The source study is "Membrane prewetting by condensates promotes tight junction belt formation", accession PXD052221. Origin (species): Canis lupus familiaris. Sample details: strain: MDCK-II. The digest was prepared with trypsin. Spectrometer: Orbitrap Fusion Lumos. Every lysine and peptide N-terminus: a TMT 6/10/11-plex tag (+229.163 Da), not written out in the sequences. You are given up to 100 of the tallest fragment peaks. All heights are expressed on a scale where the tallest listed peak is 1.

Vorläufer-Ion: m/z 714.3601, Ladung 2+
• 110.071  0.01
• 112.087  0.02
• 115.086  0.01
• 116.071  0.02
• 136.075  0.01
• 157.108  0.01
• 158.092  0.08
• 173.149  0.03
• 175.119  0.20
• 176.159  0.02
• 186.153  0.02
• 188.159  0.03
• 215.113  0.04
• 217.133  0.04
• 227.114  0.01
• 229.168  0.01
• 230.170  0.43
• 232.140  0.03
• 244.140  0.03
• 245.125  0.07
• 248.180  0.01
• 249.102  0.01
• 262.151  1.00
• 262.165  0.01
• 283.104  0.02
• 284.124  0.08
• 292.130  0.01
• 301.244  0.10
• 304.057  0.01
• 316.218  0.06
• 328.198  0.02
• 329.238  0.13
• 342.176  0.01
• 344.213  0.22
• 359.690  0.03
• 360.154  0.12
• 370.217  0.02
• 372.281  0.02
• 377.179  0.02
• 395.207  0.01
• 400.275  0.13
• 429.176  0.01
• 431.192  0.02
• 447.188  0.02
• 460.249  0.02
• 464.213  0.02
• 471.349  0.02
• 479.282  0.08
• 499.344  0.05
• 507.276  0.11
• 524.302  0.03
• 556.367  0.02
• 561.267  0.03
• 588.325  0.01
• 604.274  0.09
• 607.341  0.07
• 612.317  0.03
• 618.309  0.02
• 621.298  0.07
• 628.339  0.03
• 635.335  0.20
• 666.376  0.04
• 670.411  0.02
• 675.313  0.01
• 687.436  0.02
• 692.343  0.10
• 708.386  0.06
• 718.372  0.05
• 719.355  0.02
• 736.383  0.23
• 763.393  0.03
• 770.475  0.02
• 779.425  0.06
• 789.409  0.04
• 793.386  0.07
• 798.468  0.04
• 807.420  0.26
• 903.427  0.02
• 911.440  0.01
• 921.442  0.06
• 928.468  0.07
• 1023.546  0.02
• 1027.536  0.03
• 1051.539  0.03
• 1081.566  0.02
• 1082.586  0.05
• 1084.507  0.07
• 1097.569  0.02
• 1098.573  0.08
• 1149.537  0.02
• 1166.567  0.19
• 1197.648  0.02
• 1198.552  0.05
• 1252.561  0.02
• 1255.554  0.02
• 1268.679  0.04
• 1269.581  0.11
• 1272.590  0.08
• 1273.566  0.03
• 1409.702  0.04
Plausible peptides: {"NYQTAPFDSR": "99%"}
Precursor error: +0.9 ppm
Share of listed intensity explained: 68%
Bonds covered: 8 of 9
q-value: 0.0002
Observed mass: 1426.706 Da
Stretches of unproven order: P6-F7
What each peak is:
112.087  immonium R-NH3
136.075  immonium Y
157.108  y1-H2O
158.092  y1-NH3
175.119  y1
230.170  whole tag
244.140  y2-H2O
245.125  y2-NH3
262.151  y2
292.130  internal-YQ
316.218  a1
344.213  b1
360.154  y3-NH3
377.179  y3
431.192  internal-APFD
447.188  internal-PFDS
464.213  internal-YQTA
479.282  a2
507.276  b2
604.274  y5-NH3
607.341  a3
618.309  b3-NH3
621.298  y5
635.335  b3
675.313  y6-NH3
692.343  y6
708.386  a4
718.372  b4-H2O
719.355  b4-NH3
736.383  b4
779.425  a5
789.409  b5-H2O
793.386  y7
807.420  b5
903.427  y8-H2O
921.442  y8
1023.546  a7
1051.539  b7
1084.507  y9
1149.537  b8-NH3
1166.567  b8